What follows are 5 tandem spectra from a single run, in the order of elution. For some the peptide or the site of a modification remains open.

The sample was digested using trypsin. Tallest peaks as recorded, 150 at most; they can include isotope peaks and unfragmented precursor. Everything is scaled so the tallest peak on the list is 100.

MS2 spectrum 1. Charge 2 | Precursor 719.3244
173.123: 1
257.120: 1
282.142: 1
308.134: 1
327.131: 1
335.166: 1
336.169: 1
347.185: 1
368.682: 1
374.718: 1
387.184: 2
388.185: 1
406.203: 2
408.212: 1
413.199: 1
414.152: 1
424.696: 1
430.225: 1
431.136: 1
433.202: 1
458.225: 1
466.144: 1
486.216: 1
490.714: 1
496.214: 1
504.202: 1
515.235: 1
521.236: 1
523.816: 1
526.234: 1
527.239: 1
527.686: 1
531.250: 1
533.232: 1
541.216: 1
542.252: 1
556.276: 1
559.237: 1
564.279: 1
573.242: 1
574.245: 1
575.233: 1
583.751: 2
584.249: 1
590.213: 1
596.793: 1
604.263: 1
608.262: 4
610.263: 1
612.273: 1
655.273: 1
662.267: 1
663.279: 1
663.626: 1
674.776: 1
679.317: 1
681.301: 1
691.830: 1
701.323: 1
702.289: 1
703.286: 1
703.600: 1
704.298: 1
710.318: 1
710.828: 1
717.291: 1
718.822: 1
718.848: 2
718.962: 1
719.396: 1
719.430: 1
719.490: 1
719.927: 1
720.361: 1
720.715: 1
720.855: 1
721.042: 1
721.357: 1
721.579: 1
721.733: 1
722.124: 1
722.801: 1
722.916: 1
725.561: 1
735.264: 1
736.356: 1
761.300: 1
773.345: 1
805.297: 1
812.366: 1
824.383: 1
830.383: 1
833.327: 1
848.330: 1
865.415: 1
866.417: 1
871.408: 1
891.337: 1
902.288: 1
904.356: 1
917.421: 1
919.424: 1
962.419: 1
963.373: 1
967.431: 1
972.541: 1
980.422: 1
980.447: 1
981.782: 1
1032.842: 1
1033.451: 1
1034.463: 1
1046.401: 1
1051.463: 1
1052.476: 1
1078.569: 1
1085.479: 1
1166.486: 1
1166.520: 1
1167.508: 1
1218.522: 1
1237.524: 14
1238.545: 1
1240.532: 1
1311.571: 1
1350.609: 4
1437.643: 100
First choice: SLADADEKSDAMGK, probable
Error: -7.7 ppm
Fragment matches: precursor = 1437.643 | y12 = 1237.524 | y6 = 608.262 | y13 = 1350.609 | y4 = 406.203 | b4 = 387.184 | y11 2+ = 583.751 | y7 = 736.356 | y11 2+ iso1 = 584.249 | y3 = 335.166 | internal-DADE = 431.136 | y12-H2O 2+ = 610.263 | y10 = 1051.463 | y8-NH3 2+ = 424.696 | y8 2+ = 433.202 | y5-NH3 = 504.202 | b6 = 573.242 | b4 iso1 = 388.185 | y11 = 1166.486 | a5 = 430.225 | y7 2+ = 368.682 | b6 iso1 = 574.245 | b7 = 702.289 | b8-H2O = 812.366 | precursor-H2O 2+ = 710.318 | y3 iso1 = 336.169 | b5 = 458.225 | b11-H2O = 1085.479 | y9 2+ = 490.714 | b9 = 917.421 | y10-H2O = 1033.451 | y9 = 980.422 | y9-H2O = 962.419 | y10 2+ = 526.234 | y10-H2O iso1 = 1034.463 | y5 = 521.236 | y11-NH3 2+ = 575.233 | b8 = 830.383

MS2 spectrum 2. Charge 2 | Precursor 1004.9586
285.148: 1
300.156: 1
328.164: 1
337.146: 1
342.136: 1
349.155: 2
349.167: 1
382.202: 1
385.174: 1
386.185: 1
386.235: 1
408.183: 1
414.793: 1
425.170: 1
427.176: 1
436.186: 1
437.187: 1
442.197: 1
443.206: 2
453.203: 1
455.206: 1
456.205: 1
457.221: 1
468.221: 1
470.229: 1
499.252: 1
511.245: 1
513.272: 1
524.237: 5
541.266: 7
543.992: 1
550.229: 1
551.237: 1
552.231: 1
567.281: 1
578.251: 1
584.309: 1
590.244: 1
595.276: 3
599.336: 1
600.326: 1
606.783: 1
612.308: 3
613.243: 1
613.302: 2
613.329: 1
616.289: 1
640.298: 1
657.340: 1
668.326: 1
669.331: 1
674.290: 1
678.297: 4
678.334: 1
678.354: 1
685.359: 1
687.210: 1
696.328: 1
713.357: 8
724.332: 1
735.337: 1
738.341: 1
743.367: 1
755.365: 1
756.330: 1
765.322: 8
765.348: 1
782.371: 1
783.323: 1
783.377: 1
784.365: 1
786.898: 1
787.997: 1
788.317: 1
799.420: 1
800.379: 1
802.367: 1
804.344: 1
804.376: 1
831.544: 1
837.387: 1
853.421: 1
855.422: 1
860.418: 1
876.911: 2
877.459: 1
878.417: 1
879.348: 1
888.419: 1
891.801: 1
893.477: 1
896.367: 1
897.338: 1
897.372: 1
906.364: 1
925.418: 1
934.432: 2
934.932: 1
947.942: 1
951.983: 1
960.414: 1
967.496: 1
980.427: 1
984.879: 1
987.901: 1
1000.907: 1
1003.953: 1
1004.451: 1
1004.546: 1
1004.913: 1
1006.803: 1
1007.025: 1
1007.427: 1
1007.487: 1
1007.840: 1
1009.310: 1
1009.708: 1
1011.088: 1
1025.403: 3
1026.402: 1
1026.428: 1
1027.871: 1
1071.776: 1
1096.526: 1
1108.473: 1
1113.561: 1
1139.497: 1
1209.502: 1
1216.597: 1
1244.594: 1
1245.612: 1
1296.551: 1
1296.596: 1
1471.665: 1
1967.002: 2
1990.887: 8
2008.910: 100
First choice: AANAGGVATSALE[Methyl]M[Oxidation]C[Carbamidomethyl]QNSAR, outside chance
Fragment matches: precursor = 2008.910 | b9 = 713.357 | b7 = 541.266 | b7-NH3 = 524.237 | b8-NH3 = 595.276 | y8 = 1025.403 | b8 = 612.308 | y17 2+ = 876.911 | b4 = 328.164 | b6 = 442.197 | b6-NH3 = 425.170 | b10-H2O = 782.371 | b11-H2O = 853.421 | a9 = 685.359 | b10 = 800.379 | y8 iso1 = 1026.402 | b10-H2O iso1 = 783.377 | y15-NH3 2+ = 804.344 | y18-NH3 2+ = 925.418 | y11 = 1296.551 | a8 = 584.309 | b9-NH3 = 696.328 | b12-NH3 = 967.496 | y14 2+ = 784.365

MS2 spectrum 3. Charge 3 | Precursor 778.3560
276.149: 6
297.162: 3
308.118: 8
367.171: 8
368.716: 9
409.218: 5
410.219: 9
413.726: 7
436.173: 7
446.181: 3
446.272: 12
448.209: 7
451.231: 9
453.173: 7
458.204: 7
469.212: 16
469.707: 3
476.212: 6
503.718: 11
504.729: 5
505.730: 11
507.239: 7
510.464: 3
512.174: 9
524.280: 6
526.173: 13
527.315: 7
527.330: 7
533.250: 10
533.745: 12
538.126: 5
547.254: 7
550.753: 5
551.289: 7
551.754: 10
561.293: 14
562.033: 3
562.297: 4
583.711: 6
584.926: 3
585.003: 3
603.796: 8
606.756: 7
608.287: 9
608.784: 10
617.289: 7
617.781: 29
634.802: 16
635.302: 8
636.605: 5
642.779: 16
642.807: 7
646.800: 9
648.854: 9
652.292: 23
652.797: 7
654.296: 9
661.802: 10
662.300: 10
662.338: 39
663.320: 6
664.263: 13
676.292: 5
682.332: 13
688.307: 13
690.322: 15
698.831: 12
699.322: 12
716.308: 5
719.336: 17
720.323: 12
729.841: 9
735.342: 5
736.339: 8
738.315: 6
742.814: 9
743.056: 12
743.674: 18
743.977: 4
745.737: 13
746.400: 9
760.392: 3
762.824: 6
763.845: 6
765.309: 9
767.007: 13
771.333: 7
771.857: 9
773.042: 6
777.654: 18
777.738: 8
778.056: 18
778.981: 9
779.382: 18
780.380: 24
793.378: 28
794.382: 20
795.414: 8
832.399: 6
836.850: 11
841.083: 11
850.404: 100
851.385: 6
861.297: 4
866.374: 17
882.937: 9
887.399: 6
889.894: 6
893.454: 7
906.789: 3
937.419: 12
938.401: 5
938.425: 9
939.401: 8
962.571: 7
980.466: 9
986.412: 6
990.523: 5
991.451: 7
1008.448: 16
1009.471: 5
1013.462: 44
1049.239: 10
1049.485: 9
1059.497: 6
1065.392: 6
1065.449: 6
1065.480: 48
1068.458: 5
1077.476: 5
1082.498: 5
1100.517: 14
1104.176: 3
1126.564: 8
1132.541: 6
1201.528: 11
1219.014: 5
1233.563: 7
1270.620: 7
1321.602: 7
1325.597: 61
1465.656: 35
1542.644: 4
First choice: TLH[Carbamidomethyl]PDNMAAGPASYGMTDTLGR, outside chance; or TLHPDNM[Carbamidomethyl]AAGPASYGMTDTLGR, outside chance; or TLHPD[Carbamidomethyl]NMAAGPASYGMTDTLGR, outside chance; or [Carbamidomethyl]-TLHPDNMAAGPASYGMTDTLGR, outside chance
These differ only in where the modification sits.
Fragment matches (best match): y8 = 850.404 | y13 = 1325.597 | b10 = 1065.480 | y9 = 1013.462 | y6 = 662.338 | b14-H2O = 1465.656 | y7 = 793.378 | b13-NH3 2+ = 652.292 | y7 iso1 = 794.382 | b7 = 866.374 | y12 2+ = 634.802 | b9 = 1008.448 | b8 2+ = 469.212 | y14-NH3 2+ = 690.322 | y5 = 561.293 | y10 = 1100.517 | y14 2+ = 698.831 | y4 = 446.272 | b8 = 937.419 | b10 2+ = 533.250 | b12-NH3 2+ = 608.784 | a9 = 980.466 | b8 iso1 = 938.425 | b12-H2O 2+ = 608.287 | y13-H2O 2+ = 654.296 | y12 2+ iso1 = 635.302 | y9 2+ = 507.239 | b12 = 1233.563 | b13-NH3 2+ iso1 = 652.797 | b12 2+ = 617.289 | internal-PASYG = 476.212 | y8-H2O = 832.399 | y13 2+ = 663.320 | b19-NH3 2+ = 986.412 | b6 = 735.342 | y10-H2O = 1082.498 | b3 = 409.218 | b9 2+ = 504.729 | y10 2+ = 550.753 | y5 iso1 = 562.297

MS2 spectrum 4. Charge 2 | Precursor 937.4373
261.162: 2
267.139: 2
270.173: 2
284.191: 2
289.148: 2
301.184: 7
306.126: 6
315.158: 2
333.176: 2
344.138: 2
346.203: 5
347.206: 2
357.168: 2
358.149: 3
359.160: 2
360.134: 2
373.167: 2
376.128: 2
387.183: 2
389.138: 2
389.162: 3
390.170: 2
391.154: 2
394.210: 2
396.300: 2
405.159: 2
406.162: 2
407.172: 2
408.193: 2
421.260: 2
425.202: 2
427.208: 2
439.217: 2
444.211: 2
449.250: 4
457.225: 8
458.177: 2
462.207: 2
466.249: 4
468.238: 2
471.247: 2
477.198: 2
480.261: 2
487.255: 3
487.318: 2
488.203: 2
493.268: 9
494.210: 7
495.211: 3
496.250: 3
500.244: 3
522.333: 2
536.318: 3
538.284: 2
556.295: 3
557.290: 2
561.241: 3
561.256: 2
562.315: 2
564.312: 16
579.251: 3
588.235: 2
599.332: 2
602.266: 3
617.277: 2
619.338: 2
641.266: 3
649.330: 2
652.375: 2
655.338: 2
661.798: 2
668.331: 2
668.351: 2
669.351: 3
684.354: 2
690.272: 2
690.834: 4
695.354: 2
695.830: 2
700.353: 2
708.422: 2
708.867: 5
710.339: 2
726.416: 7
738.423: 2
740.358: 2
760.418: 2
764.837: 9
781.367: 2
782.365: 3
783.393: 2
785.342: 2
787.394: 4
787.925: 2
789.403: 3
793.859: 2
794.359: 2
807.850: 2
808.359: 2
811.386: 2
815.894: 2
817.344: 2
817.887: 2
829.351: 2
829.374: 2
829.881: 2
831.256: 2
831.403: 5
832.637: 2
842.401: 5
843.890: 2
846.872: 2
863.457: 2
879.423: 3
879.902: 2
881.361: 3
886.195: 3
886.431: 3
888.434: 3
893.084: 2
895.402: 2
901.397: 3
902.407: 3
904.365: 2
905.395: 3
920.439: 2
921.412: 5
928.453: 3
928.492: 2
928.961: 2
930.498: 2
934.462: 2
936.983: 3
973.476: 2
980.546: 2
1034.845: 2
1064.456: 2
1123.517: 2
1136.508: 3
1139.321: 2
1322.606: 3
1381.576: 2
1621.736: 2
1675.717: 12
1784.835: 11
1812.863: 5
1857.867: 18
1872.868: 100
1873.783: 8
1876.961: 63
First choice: VVFFAGGTGHPYFSTDTA, secure
Error: -4.4 ppm
Fragment matches: b5 = 564.312 | y16 = 1675.717 | b17 = 1784.835 | y15 2+ = 764.837 | b4 = 493.268 | y5 = 494.210 | y3 = 306.126 | b3 = 346.203 | b16 2+ = 842.401 | b13 2+ = 690.834 | y5 iso1 = 495.211 | b10 2+ = 487.255 | precursor-H2O 2+ = 928.453 | y8 = 901.397 | y4-H2O = 389.162 | a5 = 536.318 | y8 iso1 = 902.407 | y6 = 641.266 | y14 = 1381.576 | y16-H2O 2+ = 829.351 | y4 = 407.172 | precursor-H2O 2+ iso1 = 928.961 | b3 iso1 = 347.206 | b10 = 973.476

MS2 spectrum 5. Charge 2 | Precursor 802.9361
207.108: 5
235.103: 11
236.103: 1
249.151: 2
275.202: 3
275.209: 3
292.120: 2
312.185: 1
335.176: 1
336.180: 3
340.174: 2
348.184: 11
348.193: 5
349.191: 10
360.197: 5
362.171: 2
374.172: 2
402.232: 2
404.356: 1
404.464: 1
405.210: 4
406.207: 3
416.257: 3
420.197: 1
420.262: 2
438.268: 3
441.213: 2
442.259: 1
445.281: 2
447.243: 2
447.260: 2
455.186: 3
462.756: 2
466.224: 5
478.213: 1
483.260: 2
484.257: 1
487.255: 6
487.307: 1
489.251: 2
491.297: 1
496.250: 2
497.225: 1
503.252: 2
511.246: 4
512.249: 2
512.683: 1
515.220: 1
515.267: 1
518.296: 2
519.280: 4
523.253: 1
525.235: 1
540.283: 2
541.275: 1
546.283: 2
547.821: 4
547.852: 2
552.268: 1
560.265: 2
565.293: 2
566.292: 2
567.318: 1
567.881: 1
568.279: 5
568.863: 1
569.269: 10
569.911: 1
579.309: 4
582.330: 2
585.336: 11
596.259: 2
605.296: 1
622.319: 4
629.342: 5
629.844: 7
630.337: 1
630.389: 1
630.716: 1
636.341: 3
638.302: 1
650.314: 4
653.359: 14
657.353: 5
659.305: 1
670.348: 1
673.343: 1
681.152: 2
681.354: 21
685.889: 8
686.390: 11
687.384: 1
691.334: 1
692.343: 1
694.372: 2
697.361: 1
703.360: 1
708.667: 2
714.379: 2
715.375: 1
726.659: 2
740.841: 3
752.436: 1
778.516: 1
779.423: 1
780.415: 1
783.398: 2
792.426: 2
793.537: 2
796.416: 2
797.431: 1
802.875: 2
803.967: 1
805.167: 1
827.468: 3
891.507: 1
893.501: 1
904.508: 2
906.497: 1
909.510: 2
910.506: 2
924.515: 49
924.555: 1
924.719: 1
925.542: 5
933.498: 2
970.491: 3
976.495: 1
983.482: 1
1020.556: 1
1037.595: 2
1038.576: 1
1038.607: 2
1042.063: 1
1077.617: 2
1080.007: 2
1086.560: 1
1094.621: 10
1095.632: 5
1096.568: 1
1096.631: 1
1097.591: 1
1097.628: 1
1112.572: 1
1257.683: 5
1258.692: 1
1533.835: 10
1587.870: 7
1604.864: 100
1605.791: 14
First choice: unidentified